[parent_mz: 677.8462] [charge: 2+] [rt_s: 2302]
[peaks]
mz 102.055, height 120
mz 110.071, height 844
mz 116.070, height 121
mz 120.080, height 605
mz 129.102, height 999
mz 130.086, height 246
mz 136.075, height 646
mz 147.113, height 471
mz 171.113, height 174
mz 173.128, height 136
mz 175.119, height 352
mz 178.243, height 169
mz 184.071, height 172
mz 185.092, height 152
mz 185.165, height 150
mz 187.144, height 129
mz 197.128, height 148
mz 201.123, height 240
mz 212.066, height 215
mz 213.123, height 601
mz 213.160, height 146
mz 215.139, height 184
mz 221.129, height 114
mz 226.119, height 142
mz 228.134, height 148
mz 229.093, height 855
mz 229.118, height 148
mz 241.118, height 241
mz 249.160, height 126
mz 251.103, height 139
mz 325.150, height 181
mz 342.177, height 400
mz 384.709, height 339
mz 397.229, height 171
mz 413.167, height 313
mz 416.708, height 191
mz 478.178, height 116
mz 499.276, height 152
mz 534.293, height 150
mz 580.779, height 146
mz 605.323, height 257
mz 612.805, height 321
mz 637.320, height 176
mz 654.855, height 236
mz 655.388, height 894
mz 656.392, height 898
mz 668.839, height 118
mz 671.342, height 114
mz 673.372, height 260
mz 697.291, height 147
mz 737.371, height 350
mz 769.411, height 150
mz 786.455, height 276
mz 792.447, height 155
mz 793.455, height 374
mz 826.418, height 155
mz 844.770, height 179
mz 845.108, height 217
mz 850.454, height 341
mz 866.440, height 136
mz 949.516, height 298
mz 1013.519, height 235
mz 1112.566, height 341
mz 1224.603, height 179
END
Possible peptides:
- NNLYLGC[Carbamidomethyl]M[Oxidation]IIK: very strong
Modified residues: carbamidomethylation on C7 and oxidation on M8
Theoretical neutral mass: 1353.6785 Da
Mass error: -0.5 ppm
Share of listed intensity explained: 34%
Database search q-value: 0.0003
Observed mass: 1353.678 Da
Order not fixed by the main ion series: G6-I10
Peak labels: 129.102 y1-18 | 130.086 y1-17 | 136.075 imm Y | 147.113 y1 | 212.066 b2-17 | 229.093 b2 | 325.150 b3-17 | 342.177 b3 | 478.178 internal LGC[Carbamidomethyl]M[Oxidation] | 668.839 prec-18^2+ | 673.372 y6-64 | 737.371 y6 | 786.455 y7-64 | 850.454 y7 | 949.516 y8-64 | 1013.519 y8

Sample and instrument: Source organism: Prevotella intermedia ATCC 25611 = DSM 20706. Proteins were cut into peptides with trypsin. The mass spectrometer was Orbitrap Fusion Lumos.